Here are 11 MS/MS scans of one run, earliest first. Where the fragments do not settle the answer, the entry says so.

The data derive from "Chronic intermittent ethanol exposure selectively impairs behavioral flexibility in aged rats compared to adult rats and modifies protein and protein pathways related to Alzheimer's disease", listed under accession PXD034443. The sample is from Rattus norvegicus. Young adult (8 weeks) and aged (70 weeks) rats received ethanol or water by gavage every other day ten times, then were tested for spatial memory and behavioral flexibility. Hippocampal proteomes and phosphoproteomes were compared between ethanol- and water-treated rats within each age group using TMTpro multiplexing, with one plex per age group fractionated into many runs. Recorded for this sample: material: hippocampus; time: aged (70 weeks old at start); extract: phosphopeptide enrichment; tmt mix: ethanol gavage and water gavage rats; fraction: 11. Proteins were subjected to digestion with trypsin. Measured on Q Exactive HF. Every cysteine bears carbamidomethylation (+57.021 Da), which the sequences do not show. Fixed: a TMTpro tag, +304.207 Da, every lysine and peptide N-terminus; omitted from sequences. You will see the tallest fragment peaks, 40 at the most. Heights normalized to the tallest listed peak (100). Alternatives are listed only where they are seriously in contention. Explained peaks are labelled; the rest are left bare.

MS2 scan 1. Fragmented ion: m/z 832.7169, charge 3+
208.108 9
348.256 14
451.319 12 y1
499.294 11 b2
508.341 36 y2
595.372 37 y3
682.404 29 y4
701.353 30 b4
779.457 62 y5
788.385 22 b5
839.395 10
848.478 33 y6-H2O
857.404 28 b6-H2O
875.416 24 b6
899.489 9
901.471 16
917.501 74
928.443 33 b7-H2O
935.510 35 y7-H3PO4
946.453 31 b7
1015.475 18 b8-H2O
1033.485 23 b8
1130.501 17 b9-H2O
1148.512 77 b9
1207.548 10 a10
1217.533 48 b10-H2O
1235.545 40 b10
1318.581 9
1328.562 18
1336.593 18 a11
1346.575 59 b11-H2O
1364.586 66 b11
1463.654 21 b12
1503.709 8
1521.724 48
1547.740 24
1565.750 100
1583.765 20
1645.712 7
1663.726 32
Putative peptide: GHSDSSASDSEVS(+79.97)SPSSGK (high) / GHSDSSASDSEVSS(+79.97)PSSGK (very low)
Same sequence; the site is what is uncertain.
Modified residues: phosphorylation on S13; Error: -0.9 ppm; Matched intensity: 67%; Stretches of unproven order: G1-H2, S3-D4, S13-S14

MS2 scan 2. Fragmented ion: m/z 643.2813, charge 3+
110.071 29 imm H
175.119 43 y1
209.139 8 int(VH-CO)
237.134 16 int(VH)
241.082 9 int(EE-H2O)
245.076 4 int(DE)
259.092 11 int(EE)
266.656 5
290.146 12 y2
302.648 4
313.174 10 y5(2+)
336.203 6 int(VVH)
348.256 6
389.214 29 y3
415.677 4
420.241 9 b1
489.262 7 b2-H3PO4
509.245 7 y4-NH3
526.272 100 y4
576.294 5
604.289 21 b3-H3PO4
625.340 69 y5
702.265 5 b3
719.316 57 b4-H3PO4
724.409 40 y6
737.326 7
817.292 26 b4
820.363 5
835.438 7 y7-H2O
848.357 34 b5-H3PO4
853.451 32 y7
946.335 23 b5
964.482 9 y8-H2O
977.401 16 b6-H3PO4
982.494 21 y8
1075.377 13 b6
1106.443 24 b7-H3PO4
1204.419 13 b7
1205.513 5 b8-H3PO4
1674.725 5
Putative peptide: DS(+79.97)DDEEEVVHVDR (very high)
Modified residues: phosphorylation on S2; Error: +2.7 ppm; Matched intensity: 95%; Stretches of unproven order: S2-D3

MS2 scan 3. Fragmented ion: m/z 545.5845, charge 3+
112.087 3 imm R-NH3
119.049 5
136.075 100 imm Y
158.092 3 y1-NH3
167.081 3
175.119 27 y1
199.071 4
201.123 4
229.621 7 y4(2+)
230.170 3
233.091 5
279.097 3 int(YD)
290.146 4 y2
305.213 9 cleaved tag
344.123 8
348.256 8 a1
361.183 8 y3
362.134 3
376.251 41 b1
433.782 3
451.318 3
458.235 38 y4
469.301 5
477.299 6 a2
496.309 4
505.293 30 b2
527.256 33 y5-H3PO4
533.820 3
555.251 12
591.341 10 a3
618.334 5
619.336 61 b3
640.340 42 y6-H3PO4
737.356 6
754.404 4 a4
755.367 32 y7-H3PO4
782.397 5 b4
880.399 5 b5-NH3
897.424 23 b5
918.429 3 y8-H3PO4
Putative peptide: AENYDIS(+79.97)PADR (very high)
Modified residues: phosphorylation on S7; Error: +0.4 ppm; Matched intensity: 87%; Stretches of unproven order: I6-S7

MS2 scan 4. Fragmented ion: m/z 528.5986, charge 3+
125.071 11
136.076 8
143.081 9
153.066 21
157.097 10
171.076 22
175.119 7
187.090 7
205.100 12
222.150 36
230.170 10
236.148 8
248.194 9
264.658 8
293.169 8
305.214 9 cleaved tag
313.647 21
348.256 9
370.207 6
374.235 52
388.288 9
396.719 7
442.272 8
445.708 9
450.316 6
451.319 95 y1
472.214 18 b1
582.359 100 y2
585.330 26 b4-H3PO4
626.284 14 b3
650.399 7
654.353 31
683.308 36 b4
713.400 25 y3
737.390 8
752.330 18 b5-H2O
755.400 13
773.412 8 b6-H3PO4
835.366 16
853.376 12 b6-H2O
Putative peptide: S(+79.97)PGGSTMMK (very high)
Modified residues: phosphorylation on S1; Error: -0.4 ppm; Matched intensity: 48%; Stretches of unproven order: P2-G3, S5-T6

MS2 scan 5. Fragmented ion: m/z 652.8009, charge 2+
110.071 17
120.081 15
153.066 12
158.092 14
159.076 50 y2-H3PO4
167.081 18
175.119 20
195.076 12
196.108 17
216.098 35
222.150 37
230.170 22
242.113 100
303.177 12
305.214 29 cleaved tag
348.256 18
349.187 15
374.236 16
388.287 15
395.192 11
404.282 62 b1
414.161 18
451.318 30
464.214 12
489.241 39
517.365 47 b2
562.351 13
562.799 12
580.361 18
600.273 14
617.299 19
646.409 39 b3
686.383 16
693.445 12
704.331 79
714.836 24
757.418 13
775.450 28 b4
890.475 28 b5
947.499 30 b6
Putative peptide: VIEEDGTS(+79.97)A (very high)
Modified residues: phosphorylation on S8; Error: +0.2 ppm; Matched intensity: 30%; Stretches of unproven order: T7-A9

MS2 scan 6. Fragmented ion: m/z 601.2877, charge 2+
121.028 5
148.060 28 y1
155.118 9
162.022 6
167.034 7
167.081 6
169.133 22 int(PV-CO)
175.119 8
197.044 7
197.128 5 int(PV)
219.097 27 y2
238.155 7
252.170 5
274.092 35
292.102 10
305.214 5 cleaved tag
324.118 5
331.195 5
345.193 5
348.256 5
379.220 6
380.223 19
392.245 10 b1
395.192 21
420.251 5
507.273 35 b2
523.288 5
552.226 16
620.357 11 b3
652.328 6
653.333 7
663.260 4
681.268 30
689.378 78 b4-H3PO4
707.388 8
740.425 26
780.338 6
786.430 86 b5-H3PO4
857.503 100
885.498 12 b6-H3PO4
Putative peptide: SDLS(+79.97)PVAE (very high)
Modified residues: phosphorylation on S4; Error: +0.7 ppm; Matched intensity: 45%; Stretches of unproven order: S4-V6

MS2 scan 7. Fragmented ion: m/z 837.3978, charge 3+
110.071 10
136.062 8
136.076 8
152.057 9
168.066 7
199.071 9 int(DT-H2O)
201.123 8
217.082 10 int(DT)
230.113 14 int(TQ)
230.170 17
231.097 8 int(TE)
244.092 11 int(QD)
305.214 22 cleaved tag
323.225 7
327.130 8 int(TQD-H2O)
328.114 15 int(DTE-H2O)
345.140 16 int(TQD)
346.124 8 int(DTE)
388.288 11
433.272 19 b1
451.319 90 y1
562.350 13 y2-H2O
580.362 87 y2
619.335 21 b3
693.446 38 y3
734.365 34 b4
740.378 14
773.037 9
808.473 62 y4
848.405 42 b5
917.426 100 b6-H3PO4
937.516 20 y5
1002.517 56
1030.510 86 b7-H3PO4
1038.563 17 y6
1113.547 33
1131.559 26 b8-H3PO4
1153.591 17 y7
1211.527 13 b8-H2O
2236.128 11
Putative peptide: QGEDNS(+79.97)ITQDTEDLEK (very high)
Modified residues: phosphorylation on S6; Error: -0.1 ppm; Matched intensity: 79%; Stretches of unproven order: G2-E3, S6-Q9

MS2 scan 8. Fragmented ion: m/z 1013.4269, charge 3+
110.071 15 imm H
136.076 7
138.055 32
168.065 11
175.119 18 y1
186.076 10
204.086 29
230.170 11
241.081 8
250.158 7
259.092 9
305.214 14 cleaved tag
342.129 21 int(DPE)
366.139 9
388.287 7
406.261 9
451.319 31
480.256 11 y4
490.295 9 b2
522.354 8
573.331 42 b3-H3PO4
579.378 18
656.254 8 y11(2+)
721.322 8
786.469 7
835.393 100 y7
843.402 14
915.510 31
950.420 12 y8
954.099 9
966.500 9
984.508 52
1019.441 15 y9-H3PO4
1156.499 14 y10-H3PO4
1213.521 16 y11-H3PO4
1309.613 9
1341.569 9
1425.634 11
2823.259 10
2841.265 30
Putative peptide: GQT(+79.97)PLTEGSEDLDGHS(+79.97)DPEESFAR (high)
Modified residues: phosphorylation on T3 and phosphorylation on S16; Error: +1.2 ppm; Matched intensity: 42%; Stretches of unproven order: G1-Q2, T3-D13, G14-S16, P18-E20, S21-A23

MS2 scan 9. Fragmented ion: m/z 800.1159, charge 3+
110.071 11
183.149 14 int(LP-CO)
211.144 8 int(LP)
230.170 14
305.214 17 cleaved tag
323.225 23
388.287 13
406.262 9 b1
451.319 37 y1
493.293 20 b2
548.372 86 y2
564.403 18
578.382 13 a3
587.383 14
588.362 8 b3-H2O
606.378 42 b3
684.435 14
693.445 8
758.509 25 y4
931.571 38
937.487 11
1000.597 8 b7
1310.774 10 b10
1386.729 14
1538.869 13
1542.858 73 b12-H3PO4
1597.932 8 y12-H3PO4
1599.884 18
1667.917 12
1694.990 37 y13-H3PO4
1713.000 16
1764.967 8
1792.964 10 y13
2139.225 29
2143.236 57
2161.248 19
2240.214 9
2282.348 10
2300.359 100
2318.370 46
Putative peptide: TSLPPISPGRYS(+79.97)PIPK (very high)
Modified residues: phosphorylation on S12; Error: -2.5 ppm; Matched intensity: 45%; Stretches of unproven order: P4-S7, P8-R10, Y11-S12, P13-I14

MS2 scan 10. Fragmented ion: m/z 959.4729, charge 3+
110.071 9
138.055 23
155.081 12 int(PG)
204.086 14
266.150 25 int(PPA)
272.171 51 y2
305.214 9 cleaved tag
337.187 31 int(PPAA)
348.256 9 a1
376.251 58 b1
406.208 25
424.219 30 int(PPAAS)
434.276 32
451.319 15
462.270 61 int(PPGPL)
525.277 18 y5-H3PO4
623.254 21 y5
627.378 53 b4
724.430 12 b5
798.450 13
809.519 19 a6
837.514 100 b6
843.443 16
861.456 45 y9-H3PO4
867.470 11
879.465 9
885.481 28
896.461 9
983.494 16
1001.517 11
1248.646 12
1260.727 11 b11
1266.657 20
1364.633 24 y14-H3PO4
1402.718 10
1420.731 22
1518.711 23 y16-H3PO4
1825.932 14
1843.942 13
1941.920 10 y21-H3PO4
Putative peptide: APPGPLPPAASPGPPAAS(+79.97)PPAAPSS(+79.97)PR (high)
Modified residues: phosphorylation on S18 and phosphorylation on S25; Error: -0.9 ppm; Matched intensity: 66%; Stretches of unproven order: P2-G4, P7-S11, P12-A22, P23-S25, P26-R27

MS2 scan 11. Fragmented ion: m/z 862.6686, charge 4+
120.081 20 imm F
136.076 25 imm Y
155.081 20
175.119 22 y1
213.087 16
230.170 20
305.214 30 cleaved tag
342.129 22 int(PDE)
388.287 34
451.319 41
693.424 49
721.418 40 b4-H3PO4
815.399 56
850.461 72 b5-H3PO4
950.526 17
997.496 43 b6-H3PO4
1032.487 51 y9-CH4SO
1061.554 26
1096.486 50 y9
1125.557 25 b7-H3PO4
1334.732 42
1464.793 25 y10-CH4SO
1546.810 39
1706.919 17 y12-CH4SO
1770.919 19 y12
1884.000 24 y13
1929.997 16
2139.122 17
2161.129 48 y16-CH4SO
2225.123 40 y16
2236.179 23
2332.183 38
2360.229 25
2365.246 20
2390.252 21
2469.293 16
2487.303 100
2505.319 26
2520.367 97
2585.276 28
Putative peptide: SLS(+79.97)FEM(+15.99)QPDELLEKPMSPM(+15.99)QYAR (low) / S(+79.97)LSFEM(+15.99)QPDELLEKPMSPM(+15.99)QYAR (very low) / SLS(+79.97)FEM(+15.99)QPDELLEKPM(+15.99)SPMQYAR (very low)
Same sequence; the site is what is uncertain.